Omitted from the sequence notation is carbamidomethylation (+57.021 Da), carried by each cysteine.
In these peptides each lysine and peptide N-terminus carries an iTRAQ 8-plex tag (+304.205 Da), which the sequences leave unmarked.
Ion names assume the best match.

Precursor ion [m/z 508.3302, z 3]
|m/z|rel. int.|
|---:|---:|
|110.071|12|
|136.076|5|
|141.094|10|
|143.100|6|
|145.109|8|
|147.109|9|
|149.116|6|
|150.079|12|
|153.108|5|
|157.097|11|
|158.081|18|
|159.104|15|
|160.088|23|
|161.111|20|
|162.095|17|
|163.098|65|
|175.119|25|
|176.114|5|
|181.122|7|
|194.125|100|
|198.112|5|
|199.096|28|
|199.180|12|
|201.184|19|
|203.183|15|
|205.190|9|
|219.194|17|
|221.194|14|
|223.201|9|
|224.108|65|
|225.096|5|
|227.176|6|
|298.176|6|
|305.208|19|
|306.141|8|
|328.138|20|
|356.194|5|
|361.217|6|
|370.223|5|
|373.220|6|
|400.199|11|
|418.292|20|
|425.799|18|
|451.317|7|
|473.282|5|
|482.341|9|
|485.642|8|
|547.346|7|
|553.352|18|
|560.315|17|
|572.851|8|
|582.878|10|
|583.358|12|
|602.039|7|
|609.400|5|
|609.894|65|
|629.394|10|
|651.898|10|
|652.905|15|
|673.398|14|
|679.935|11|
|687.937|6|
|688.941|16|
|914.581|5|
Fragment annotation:
  175.119 y1
  473.282 y5
  560.315 y6
  673.398 y7
  553.352 y8++
  418.292 b1
  425.799 b2++
  482.341 b3++
  582.878 b6++
Proposed peptide: LKISGGLAR, strong, 90%
Matched intensity: 14%; Bonds covered: 6 of 8; Protein: 40S ribosomal protein S25 (PTTT1_LOCUS7394, A0A8J9X164); Protein's organism: Phaeodactylum tricornutum; Measured neutral mass: 1521.969 Da; Stretches of unproven order: L7-A8

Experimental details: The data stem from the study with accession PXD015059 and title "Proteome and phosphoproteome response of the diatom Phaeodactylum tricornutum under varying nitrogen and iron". The sample comes from Phaeodactylum tricornutum. Sample conditions: material: cells. Peptides were produced with trypsin as the protease. The mass spectrometer was LTQ Orbitrap Velos.